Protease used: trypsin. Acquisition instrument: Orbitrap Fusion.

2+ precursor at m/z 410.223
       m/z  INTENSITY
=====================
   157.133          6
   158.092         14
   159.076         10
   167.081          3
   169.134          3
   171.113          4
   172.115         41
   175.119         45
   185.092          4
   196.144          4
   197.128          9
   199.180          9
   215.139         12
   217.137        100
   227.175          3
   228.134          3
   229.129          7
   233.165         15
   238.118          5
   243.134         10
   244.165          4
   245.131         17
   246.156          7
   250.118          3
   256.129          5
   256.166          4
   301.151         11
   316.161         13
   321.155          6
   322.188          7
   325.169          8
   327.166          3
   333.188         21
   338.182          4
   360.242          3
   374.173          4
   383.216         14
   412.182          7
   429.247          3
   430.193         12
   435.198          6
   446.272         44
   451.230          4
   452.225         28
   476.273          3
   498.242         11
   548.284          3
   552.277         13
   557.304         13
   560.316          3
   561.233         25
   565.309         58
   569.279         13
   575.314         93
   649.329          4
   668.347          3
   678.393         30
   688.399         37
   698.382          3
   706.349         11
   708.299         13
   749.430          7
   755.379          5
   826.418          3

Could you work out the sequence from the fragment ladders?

The neutral mass calculated from the precursor m/z 410.223 and charge 2+ is 818.431 Da.

y ions: C-terminus first, starting mass water plus a proton (19.018):
y1 175.119: +156.101 = R
y2 246.156: +71.037 = A
y3 333.188: +87.032 = S
y4 446.272: +113.084 = L/I
y5 575.314: +129.042 = E
y6 688.399: +113.085 = L/I
Between the last y ion and the whole peptide (MH+): 131.04 = M

In the b series, reading runs from the N-terminus and begins at a proton (1.007):
b2 245.131: +244.124 = a gap, perhaps F + P, or L/I + M
b3 374.173: +129.042 = E

Spectrum assigned to MLEISAR (calc. 818.432 Da). The ladders do not distinguish L from I.

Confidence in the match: 0.99
Peak annotations: 217.14 a2, 575.31 y5, 175.12 y1, 446.27 y4, 688.40 y6, 333.19 y3, 245.13 b2, 158.09 y1-NH3, 557.30 y5-H2O, 316.16 y3-NH3, 215.14 LE-CO internal, 159.08 SA internal, 243.13 LE internal, 246.16 y2, 229.13 y2-NH3, 374.17 b3, 429.25 y4-NH3